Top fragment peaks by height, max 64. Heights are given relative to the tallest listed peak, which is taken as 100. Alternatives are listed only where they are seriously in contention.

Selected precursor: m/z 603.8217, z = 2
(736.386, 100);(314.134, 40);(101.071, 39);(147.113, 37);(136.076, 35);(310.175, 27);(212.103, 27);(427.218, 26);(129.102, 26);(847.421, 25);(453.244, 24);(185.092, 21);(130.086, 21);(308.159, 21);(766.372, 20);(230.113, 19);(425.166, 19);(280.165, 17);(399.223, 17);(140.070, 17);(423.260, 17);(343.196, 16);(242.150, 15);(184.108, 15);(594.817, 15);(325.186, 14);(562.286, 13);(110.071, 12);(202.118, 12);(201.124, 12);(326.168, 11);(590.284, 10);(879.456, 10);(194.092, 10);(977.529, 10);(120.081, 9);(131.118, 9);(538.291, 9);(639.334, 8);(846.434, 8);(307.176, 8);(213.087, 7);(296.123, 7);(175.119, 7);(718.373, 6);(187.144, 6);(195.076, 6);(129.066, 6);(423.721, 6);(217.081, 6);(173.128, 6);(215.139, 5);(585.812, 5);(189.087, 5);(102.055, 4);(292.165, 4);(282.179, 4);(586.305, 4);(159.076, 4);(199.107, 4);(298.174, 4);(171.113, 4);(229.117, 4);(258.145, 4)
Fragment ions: {"y1+ +K": 147.11, "y2+ +Y": 310.18, "y3+ +L": 423.26, "y4+ +D": 538.29, "y5+ +T": 639.33, "y6+ +P": 736.39, "y8+ +LQ": 977.53, "b2+ +QT": 230.11, "b3+ +L": 343.20, "y1-H2O+": 129.10, "y1-NH3+": 130.09, "y2-H2O+": 292.17, "y6-H2O+": 718.37, "y7-H2O+": 846.43, "y7-NH3+": 847.42, "y7-H2O++": 423.72, "b2-H2O+": 212.10, "b2-NH3+": 213.09, "b3-H2O+": 325.19, "b3-NH3+": 326.17, "b4-H2O+": 453.24, "b7-H2O+": 766.37, "b8-H2O+": 879.46, "a1+": 101.07, "a2+": 202.12, "prec-H2O++": 594.82, "int(PT-CO)": 171.11, "int(TL-CO)": 187.14, "int(TD-CO)": 189.09, "int(PT)": 199.11, "int(DL-CO)": 201.12, "int(TL)": 215.14, "int(TD)": 217.08, "int(DL)": 229.12, "int(LQ)": 242.15, "int(PTD-H2O)": 296.12, "int(PTD)": 314.13, "int(PTDL)": 427.22, "int(PTDLY)": 590.28, "immonium Y": 136.08}
Candidates, best first: {"QTLQPTDLYK": "99%"}
Modified residues: none
Error: -0.3 ppm
Bond coverage: 8 of 9
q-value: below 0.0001
Order taken from the database: Q1-T2

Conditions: The sample under study is from Drosophila melanogaster. Digest: trypsin. Precursors were fragmented using HCD; instrument: Q Exactive.